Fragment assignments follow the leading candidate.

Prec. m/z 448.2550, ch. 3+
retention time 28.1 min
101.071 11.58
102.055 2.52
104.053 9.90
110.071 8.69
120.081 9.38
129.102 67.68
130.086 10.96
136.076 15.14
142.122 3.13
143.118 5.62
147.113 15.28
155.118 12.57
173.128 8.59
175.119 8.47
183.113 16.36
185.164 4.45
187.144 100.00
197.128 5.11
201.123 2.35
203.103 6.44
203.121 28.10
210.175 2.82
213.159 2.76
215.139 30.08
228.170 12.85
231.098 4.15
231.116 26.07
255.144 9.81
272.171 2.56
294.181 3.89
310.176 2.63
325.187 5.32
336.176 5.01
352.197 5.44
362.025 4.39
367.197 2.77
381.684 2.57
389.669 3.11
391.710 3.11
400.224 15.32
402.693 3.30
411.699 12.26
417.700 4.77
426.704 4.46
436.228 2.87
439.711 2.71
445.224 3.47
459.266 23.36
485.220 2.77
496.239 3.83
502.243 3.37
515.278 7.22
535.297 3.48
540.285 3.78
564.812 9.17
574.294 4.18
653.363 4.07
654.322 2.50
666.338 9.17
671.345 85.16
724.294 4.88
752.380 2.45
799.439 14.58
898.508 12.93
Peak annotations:
* 175.119 = y1
* 459.266 = y4
* 574.294 = y5
* 671.345 = y6
* 336.176 = y6²⁺
* 799.439 = y7
* 400.224 = y7²⁺
* 898.508 = y8
* 515.278 = y9²⁺
* 564.812 = y10²⁺
* 215.139 = b2
* 654.322 = y6-NH3
* 391.710 = y7-NH3²⁺
* 197.128 = b2-H2O
* 187.144 = a2
* 185.164 = LV-CO internal
* 203.121 = VM-CO internal
* 213.159 = LV internal
* 228.170 = VK internal
* 231.116 = VM internal
* 101.071 = imm(Q)
* 104.053 = imm(M)
Likeliest peptide: TLVMVKPDGVQR - 99%
Modifications: none; Chemical formula: C58H103N17O17S; Theoretical neutral mass: 1341.7439 Da; Precursor error: -0.5 ppm; Cleavages seen: 8 of 11; From protein: Nucleoside diphosphate kinase (LOC116296968, A0A6P8I8H1); Position in protein: 8-19; Order taken from the database: T1-L2, G9-Q11

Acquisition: In terms of species, the sample is from Actinia fragacea. The peptides result from digestion with trypsin. Which instrument? Q Exactive HF.